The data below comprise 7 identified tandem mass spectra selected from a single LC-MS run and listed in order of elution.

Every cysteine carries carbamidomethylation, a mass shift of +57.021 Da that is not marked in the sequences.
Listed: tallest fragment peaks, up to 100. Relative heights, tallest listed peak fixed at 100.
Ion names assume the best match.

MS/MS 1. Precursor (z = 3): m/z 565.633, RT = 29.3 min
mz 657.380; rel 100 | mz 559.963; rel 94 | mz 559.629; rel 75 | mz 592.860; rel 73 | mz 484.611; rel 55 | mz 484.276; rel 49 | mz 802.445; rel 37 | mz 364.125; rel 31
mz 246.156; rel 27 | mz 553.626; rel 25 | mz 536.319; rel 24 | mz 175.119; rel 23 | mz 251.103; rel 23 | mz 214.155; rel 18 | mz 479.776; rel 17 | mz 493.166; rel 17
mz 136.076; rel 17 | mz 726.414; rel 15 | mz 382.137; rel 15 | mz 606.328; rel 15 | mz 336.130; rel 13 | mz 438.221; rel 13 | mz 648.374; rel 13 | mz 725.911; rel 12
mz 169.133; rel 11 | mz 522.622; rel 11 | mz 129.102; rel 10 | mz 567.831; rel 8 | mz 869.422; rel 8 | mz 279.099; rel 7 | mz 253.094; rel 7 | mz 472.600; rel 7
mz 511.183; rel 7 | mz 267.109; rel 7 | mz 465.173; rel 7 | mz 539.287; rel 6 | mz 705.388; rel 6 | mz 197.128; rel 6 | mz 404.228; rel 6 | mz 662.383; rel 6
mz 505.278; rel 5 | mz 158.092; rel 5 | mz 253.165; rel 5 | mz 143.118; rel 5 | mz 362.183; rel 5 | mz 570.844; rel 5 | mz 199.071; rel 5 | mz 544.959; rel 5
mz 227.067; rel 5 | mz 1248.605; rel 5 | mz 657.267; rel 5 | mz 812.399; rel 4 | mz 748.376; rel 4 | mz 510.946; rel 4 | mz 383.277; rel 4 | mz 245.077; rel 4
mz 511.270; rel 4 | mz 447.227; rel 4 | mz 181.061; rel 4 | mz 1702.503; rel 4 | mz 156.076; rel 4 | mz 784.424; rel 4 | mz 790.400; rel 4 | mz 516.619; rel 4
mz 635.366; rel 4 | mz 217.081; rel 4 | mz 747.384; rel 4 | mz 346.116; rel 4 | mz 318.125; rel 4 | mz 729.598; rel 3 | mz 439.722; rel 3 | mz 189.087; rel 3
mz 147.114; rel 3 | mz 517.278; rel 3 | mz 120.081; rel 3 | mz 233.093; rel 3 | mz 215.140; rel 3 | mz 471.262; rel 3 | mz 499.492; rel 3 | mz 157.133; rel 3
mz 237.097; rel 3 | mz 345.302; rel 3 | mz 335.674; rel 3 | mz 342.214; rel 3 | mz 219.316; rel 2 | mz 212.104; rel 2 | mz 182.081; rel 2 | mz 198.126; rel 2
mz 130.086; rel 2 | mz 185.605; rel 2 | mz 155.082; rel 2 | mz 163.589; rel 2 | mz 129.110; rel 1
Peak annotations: {"y1 +R": 175.119, "y3 +TQ": 404.228, "y4 +T": 505.278, "y5 +T": 606.328, "y6 +V": 705.388, "y7 +P": 802.445, "y8^2+ +R": 479.776, "y9^2+ +L": 536.319, "y10^2+ +L": 592.860, "y11^2+ +E": 657.380, "y12^2+ +H": 725.911, "y12^3+": 484.276, "y13^3+ +D": 522.622, "b2 +ED": 245.077, "b3 +H": 382.137, "b4 +E": 511.183, "b7^2+ +LLR": 447.227, "y1-17": 158.092, "y7-18": 784.424, "y8-17^2+": 471.262, "y11-18^2+": 648.374, "b2-18": 227.067, "b3-18": 364.125, "b4-18": 493.166, "b7-18^2+": 438.221, "a2": 217.081, "prec-18^3+": 559.629, "prec-17^3+": 559.963, "internal PV-28": 169.133, "internal PV": 197.128, "internal DH": 253.094, "internal HE": 267.109, "internal LLR": 383.277, "y12^3+ 13C": 484.611, "y12^2+ 13C": 726.414}
Hits:
- EDHELLRPVTTTQR: secure, 99%

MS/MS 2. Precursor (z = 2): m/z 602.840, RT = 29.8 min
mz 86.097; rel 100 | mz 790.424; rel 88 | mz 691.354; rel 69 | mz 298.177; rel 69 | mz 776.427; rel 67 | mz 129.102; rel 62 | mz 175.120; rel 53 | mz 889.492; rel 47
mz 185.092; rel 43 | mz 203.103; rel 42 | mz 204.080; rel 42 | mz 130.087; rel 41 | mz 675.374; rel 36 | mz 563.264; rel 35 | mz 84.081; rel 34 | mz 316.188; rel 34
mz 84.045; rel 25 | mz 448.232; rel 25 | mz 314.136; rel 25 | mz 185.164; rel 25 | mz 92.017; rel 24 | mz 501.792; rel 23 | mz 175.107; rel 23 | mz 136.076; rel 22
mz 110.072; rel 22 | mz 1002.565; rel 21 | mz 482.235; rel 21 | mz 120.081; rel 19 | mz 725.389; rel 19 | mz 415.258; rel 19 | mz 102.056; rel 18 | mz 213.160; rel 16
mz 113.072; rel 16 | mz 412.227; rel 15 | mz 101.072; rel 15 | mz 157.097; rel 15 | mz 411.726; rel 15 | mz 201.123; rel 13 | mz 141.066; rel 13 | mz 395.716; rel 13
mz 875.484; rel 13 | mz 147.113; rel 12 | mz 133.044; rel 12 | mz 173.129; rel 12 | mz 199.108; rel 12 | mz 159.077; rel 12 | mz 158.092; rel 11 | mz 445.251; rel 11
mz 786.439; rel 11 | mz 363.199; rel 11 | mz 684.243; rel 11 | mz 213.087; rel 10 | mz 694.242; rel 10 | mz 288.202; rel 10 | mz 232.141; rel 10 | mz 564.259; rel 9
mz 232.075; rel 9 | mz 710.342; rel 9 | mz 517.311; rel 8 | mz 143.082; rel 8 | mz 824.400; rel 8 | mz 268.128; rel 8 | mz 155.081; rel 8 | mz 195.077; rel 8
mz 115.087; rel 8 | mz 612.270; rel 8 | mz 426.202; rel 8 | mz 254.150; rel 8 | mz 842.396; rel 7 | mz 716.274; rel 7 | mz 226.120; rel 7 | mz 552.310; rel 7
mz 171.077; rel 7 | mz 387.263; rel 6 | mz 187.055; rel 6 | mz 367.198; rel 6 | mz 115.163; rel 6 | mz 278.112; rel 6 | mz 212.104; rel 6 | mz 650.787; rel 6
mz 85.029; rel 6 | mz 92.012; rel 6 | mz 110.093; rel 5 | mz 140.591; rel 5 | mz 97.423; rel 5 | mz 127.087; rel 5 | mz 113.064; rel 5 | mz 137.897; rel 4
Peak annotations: {"y1 +R": 175.120, "y2 +I": 288.202, "y3 +C": 448.232, "y4 +D": 563.264, "y5 +K": 691.354, "y6 +V": 790.424, "y6^2+": 395.716, "y7 +V": 889.492, "y7^2+": 445.251, "y8 +L": 1002.565, "y8^2+": 501.792, "y9^2+ +T": 552.310, "b2 +TT": 203.103, "b3 +L": 316.188, "b4 +V": 415.258, "y1-17": 158.092, "b2-18": 185.092, "b3-18": 298.177, "a2": 175.107, "a4": 387.263, "internal LV-28": 185.164, "internal LV": 213.160, "imm K-17": 84.081, "imm L/I": 86.097, "imm C(cam)": 133.044}
Hits:
- TTLVVKDCIR: secure, 99%

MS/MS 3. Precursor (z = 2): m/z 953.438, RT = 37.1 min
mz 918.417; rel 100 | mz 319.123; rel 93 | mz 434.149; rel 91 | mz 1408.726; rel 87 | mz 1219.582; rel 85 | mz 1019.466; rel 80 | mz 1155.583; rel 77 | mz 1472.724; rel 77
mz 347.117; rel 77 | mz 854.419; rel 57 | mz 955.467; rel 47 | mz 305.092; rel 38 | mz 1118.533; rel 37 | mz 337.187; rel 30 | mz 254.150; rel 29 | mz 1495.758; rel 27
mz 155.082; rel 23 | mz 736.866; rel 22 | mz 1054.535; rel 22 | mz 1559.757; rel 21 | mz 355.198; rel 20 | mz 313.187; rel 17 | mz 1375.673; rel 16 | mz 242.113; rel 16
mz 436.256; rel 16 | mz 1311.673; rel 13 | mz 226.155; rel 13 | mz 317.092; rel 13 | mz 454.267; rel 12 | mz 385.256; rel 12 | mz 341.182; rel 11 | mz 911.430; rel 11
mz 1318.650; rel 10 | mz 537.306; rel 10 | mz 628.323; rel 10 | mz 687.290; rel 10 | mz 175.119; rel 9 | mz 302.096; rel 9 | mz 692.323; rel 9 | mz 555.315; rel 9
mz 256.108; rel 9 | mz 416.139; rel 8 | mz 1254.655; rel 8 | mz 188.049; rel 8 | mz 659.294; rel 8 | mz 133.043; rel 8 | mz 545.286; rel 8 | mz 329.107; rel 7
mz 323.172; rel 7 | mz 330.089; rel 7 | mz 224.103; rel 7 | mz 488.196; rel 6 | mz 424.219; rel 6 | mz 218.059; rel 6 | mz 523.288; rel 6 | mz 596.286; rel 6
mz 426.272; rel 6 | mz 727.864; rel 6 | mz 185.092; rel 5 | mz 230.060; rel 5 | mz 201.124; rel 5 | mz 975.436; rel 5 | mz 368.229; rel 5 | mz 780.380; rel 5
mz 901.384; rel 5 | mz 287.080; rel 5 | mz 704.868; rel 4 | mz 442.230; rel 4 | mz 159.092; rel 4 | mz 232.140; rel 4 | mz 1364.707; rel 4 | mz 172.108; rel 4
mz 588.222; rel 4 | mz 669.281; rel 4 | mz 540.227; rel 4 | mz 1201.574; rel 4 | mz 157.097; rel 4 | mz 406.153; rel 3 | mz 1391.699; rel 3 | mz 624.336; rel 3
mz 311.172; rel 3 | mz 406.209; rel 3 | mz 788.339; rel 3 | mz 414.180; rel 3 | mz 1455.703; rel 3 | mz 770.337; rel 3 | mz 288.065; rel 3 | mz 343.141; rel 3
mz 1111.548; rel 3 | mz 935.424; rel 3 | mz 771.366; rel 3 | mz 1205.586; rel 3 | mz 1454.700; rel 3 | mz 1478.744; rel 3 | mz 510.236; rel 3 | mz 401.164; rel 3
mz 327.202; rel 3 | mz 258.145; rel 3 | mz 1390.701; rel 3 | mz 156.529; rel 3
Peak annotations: {"y1 +R": 175.119, "y3 +PI": 385.256, "y4 +C": 545.286, "y5 +M[Oxidation]": 692.323, "y7 +PE": 918.417, "y8 +T": 1019.466, "y8^2+": 510.236, "y9 +V": 1118.533, "y10 +T": 1219.582, "y11 +V": 1318.650, "y12 +G": 1375.673, "y13 +P": 1472.724, "y13^2+": 736.866, "y14 +S": 1559.757, "y14^2+": 780.380, "b2 +CW": 347.117, "b3 +S": 434.149, "b5 +PG": 588.222, "b6 +V": 687.290, "b7 +T": 788.339, "y3-17": 368.229, "y5-64": 628.323, "y7-64": 854.419, "y7-17": 901.384, "y8-64": 955.467, "y9-64": 1054.535, "y10-64": 1155.583, "y10-18": 1201.574, "y11-64": 1254.655, "y12-64": 1311.673, "y13-64": 1408.726, "y13-17": 1455.703, "y13-64^2+": 704.868, "y13-18^2+": 727.864, "y14-64": 1495.758, "b2-18": 329.107, "b3-18": 416.139, "b6-18": 669.281, "b7-18": 770.337, "a1": 133.043, "a2": 319.123, "a3": 406.153, "a6": 659.294, "internal PG": 155.082, "internal GV": 157.097, "internal SP": 185.092, "internal VT": 201.124, "internal SPG-18": 224.103, "internal SPG": 242.113, "internal PGV": 254.150, "internal GVT": 258.145, "internal SPGV": 341.182, "internal PGVT": 355.198, "internal PGVTV": 454.267, "internal PGVTVT": 555.315, "imm W": 159.092}
Hits:
- CWSPGVTVTPEM[Oxidation]CPIR: secure, 99%

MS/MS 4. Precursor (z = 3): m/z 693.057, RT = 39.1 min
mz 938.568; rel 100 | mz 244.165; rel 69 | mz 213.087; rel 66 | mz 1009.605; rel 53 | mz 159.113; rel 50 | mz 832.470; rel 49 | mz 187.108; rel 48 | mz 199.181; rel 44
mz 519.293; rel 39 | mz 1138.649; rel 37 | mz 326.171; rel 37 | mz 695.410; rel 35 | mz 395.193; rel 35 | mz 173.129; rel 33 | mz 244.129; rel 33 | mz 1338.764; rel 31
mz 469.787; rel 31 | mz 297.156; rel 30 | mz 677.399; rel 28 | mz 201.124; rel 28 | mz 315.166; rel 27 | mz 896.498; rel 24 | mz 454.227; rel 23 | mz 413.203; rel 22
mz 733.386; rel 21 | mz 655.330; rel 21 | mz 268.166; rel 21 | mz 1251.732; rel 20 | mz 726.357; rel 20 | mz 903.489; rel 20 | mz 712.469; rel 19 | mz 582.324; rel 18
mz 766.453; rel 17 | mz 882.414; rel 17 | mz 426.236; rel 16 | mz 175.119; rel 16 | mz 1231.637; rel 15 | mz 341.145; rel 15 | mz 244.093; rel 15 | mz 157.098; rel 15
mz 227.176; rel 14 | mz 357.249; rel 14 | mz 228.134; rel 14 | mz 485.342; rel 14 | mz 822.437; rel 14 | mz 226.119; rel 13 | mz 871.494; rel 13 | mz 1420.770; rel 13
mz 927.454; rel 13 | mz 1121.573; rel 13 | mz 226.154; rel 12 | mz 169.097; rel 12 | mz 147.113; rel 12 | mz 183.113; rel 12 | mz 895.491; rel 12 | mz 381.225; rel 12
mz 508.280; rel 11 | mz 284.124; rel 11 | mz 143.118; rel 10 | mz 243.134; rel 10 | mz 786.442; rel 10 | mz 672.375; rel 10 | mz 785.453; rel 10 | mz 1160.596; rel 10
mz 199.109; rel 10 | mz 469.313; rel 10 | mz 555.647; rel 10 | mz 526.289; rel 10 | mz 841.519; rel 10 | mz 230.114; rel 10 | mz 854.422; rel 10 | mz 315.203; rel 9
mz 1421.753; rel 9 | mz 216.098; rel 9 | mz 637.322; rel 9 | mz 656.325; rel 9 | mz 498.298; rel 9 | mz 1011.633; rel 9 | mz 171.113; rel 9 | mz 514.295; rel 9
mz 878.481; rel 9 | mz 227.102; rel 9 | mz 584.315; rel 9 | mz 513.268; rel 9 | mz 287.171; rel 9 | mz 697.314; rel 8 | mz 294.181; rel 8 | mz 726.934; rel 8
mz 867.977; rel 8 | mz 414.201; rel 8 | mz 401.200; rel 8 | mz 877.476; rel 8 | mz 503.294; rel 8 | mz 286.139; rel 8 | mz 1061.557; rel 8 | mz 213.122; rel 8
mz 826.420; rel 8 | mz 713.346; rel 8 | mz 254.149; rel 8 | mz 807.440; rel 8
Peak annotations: {"y1 +K": 147.113, "y2 +P": 244.165, "y3 +L": 357.249, "y4 +K": 485.342, "y7 +GGI": 712.469, "y8 +E": 841.519, "y9 +P": 938.568, "y9^2+": 469.787, "y10 +A": 1009.605, "y11 +E": 1138.649, "y12 +L": 1251.732, "y13 +S": 1338.764, "y16^2+ +PDL": 832.470, "y18^2+ +GA": 896.498, "b2 +VS": 187.108, "y2-18": 226.154, "b2-18": 169.097, "b3-18": 268.166, "a2": 159.113, "internal GAP": 226.119, "internal VGA": 228.134, "internal EGG": 244.093, "internal SVG": 244.129, "internal APD": 284.124, "internal SVGA": 315.166, "internal PDL": 326.171, "internal GAPD": 341.145, "internal SLEA": 401.200, "internal PDLS": 413.203, "internal PEGGI": 454.227, "internal PDLSL": 526.289, "internal PEGGIK": 582.324, "internal PDLSLE": 655.330}
Hits:
- VSVGAPDLSLEAPEGGIKLPK: secure, 99%

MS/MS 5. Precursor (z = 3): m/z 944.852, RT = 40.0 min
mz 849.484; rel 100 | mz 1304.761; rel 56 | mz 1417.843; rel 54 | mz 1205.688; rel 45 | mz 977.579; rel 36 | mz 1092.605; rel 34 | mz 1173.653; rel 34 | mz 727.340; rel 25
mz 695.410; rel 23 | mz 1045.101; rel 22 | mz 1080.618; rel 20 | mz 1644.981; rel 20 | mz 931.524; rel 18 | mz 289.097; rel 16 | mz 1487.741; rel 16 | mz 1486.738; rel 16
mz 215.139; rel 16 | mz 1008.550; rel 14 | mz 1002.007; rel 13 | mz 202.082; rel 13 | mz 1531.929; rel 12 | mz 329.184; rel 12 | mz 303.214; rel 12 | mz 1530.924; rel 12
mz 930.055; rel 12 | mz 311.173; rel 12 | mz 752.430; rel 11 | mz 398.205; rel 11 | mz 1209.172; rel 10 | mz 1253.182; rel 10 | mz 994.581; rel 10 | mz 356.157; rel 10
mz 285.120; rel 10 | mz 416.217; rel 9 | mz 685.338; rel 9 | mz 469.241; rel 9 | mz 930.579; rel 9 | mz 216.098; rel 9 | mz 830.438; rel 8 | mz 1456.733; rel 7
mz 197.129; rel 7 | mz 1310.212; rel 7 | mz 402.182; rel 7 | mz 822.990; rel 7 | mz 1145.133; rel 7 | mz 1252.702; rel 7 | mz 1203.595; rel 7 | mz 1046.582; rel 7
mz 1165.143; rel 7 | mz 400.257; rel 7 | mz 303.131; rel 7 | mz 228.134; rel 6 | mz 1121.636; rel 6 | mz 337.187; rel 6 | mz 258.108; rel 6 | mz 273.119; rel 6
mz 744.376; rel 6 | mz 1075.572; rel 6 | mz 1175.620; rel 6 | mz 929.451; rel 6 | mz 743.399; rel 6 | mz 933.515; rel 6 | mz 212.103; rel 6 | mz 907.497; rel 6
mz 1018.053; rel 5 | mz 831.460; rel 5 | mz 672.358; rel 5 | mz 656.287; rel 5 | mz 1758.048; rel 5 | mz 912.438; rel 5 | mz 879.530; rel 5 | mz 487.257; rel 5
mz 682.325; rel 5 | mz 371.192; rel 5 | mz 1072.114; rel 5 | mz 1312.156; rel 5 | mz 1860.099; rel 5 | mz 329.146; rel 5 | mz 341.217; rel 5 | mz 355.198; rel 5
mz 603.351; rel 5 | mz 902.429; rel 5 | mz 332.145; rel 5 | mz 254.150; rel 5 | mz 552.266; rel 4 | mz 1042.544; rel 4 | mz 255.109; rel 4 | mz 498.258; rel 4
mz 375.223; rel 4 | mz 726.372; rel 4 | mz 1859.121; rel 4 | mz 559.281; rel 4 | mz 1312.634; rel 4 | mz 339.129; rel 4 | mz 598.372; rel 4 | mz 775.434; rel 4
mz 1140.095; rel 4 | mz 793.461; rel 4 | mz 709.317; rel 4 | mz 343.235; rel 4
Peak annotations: {"y3 +PVK": 343.235, "y4 +G": 400.257, "y7 +PPT": 695.410, "y8 +G": 752.430, "y9 +P": 849.484, "y10 +K": 977.579, "y11 +D": 1092.605, "y12 +L": 1205.688, "y12^2+": 603.351, "y13 +V": 1304.761, "y14 +I": 1417.843, "y15 +I": 1530.924, "y16 +N": 1644.981, "y16^2+": 822.990, "y17 +L": 1758.048, "y17^2+": 879.530, "y18 +T": 1859.121, "y18^2+": 930.055, "y19^2+ +E": 994.581, "y20^2+ +T": 1045.101, "y21^2+ +A": 1080.618, "y22^2+ +E": 1145.133, "y23^2+ +G": 1173.653, "y24^2+ +A": 1209.172, "b2 +LT": 215.139, "b3 +N": 329.184, "b4 +S": 416.217, "b5 +A": 487.257, "y11-17": 1075.572, "y21-17^2+": 1072.114, "y23-17^2+": 1165.143, "b2-18": 197.129, "b3-18": 311.173, "b4-18": 398.205, "b5-18": 469.241, "b7-17": 656.287, "internal NS": 202.082, "internal TN": 216.098, "internal LN": 228.134, "internal GPV": 254.150, "internal NSA-18": 255.109, "internal AGE": 258.108, "internal NSA": 273.119, "internal TNS-18": 285.120, "internal TNS": 303.131, "internal AGEA": 329.146, "internal TET": 332.145, "internal LNI": 341.217, "internal TGPV": 355.198, "y15 13C": 1531.929}
Hits:
- LTNSAGEATETLNIIVLDKPGPPTGPVK: secure, 99%

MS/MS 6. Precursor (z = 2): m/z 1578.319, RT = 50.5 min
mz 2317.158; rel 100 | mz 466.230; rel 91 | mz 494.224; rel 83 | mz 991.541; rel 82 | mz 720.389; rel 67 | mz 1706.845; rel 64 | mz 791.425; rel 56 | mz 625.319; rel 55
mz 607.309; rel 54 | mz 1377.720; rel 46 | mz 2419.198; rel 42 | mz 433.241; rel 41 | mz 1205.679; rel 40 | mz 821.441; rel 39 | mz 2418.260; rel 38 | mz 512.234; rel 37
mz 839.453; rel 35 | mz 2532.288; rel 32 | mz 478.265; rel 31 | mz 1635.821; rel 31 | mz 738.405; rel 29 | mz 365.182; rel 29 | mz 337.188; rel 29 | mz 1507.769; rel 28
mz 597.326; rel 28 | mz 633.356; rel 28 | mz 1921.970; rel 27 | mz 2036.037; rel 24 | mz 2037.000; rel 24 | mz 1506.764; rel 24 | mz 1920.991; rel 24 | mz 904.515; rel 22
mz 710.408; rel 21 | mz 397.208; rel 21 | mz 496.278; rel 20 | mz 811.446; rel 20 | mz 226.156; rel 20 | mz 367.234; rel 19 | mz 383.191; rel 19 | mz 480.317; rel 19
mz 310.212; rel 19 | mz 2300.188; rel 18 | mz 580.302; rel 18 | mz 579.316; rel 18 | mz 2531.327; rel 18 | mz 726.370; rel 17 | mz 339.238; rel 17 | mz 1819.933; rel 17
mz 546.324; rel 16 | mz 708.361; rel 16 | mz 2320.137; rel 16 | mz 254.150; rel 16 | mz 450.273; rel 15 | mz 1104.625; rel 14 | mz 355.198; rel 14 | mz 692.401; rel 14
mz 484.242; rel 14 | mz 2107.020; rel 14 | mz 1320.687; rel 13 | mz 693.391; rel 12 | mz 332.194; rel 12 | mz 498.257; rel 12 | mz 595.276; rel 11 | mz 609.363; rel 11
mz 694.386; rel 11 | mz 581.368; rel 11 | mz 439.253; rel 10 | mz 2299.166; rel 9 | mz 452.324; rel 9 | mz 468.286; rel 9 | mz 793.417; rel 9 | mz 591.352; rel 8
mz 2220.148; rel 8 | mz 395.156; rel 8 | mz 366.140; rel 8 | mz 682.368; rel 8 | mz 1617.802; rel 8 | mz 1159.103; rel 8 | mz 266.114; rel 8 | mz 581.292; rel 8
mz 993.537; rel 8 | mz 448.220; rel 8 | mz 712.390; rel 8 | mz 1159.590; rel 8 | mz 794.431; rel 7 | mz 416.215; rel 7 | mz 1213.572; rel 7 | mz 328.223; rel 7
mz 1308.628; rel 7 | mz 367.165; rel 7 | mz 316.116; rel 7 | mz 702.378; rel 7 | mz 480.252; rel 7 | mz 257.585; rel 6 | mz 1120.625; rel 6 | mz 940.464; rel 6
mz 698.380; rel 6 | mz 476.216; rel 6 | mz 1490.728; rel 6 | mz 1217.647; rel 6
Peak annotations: {"y3 +NAK": 332.194, "y4 +T": 433.241, "y5 +I": 546.324, "y6 +S": 633.356, "y7 +S": 720.389, "y8 +A": 791.425, "y9 +L": 904.515, "y10 +S": 991.541, "y11 +I": 1104.625, "y12 +T": 1205.679, "y13 +D": 1320.687, "y14 +G": 1377.720, "y15 +E": 1506.764, "y16 +E": 1635.821, "y17 +A": 1706.845, "y18 +I": 1819.933, "y19 +T": 1920.991, "y20 +D": 2036.037, "y21 +A": 2107.020, "y22 +L": 2220.148, "y23 +P": 2317.158, "y23^2+": 1159.103, "y24 +T": 2418.260, "y25 +L": 2531.327, "b3 +EEG": 316.116, "b5 +PV": 512.234, "b6 +I": 625.319, "b7 +L": 738.405, "b8 +T": 839.453, "b11 +PLA": 1120.625, "y4-17": 416.215, "y7-18": 702.378, "y16-18": 1617.802, "y23-18": 2299.166, "y23-17": 2300.188, "b4-18": 395.156, "b5-18": 494.224, "b6-18": 607.309, "b8-18": 821.441, "b12-18": 1217.647, "a5": 484.242, "a6": 597.326, "a7": 710.408, "internal GPV": 254.150, "internal PVI": 310.212, "internal ILT": 328.223, "internal GPVI": 367.234, "internal EGPV": 383.191, "internal PLAD": 397.208, "internal PLADT": 498.257, "y15 13C": 1507.769}
Hits:
- EEGPVILTPLADTIAEEGDTISLASSITNAK: secure, 99%

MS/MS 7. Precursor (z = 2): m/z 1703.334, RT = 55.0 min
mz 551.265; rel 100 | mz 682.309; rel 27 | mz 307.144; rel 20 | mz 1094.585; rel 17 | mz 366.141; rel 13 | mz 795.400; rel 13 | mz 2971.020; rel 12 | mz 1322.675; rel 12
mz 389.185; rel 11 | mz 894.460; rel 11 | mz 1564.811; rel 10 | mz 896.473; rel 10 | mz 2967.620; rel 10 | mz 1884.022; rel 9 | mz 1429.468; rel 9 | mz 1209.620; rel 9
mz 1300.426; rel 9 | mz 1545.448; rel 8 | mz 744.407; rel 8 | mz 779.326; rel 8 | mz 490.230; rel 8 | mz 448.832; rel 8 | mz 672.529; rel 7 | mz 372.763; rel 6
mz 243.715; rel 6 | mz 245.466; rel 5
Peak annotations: {"y2 +CK": 307.144, "y4 +PF": 551.265, "y5 +M": 682.309, "y6 +L": 795.400, "y7 +V": 894.460, "y9 +SL": 1094.585, "y10 +D": 1209.620, "y11 +I": 1322.675, "b6": 744.407, "internal PQY": 389.185, "internal PQYT": 490.230}
Hits:
- LELPQYTSSDSSVDSPYTLIDSLVLMPFCK: probable, 90%

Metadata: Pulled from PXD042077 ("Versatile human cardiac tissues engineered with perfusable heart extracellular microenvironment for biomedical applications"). Species: Sus scrofa domesticus. Conditions of this sample: material: decellularized heart extracellular matrix hydrogel. Proteolysis was carried out with trypsin. The spectra come from Q Exactive HF, and fragmentation was by HCD.